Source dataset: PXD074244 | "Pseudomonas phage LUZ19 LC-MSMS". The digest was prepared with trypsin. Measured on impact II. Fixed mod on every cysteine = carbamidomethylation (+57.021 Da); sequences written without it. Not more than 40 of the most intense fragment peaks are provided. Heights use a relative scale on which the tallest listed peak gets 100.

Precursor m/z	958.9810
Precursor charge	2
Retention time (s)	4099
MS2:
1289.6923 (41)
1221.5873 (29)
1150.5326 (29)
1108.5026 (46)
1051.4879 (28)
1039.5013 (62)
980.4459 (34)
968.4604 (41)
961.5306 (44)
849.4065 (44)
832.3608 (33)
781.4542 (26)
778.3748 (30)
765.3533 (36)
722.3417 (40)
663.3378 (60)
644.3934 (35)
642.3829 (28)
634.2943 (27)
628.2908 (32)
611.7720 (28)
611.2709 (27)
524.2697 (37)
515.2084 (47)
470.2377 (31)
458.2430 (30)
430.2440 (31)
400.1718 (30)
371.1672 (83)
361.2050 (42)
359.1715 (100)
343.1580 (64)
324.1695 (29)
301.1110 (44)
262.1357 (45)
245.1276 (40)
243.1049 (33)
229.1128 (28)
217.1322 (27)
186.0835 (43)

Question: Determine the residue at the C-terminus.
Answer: Lysine, symbol K.

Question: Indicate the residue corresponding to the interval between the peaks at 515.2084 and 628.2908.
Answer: Gap 113.0824: leucine or isoleucine (L/I), residue mass 113.0841.

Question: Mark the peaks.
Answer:
  262.1357 y2
  361.2050 y3
  644.3934 y6
  781.4542 y7
  1289.6923 y11
  186.0835 b2
  301.1110 b3
  515.2084 b5
  628.2908 b6
  765.3533 b7
  722.3417 b13++
  611.2709 b6-NH3

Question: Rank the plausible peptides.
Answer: {"NADVDIHLEEHLGIVDK": 0.99}

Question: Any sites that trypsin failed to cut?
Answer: No missed sites.